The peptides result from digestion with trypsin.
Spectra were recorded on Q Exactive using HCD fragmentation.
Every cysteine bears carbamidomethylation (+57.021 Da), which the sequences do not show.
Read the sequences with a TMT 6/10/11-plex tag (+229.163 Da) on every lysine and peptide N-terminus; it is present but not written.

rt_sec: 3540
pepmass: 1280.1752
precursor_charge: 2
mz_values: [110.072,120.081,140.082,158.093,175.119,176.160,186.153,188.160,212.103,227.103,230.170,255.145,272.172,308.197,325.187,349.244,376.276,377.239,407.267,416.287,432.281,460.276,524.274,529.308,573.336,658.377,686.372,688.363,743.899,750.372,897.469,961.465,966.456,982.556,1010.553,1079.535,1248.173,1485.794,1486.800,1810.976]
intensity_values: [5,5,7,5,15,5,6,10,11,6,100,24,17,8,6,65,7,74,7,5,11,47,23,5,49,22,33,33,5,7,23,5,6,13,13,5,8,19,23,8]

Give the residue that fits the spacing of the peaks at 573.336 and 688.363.
The difference is 115.027, which corresponds to aspartate (D), residue mass 115.027.

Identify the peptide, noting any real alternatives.
1. FM[+15.9949]PEPNLPPLVLYDDTSLPR, probability 99%

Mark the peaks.
* 175.119 = y1
* 272.172 = y2
* 573.336 = y5
* 688.363 = y6
* 966.456 = y8
* 1079.535 = y9
* 1485.794 = y13
* 377.239 = b1
* 524.274 = b2
* 750.372 = b4
* 961.465 = b6
* 158.093 = y1-NH3
* 255.145 = y2-NH3
* 460.276 = b2-CH4SO
* 686.372 = b4-CH4SO
* 897.469 = b6-CH4SO
* 1010.553 = b7-CH4SO
* 349.244 = a1
* 1248.173 = prec-CH4SO^2
* 212.103 = internal-PN
* 227.103 = internal-PE
* 308.197 = internal-LPP
* 325.187 = internal-PNL
* 407.267 = internal-PPLV
* 120.081 = F immonium
* 230.170 = tag ion
* 1486.800 = y13 M+1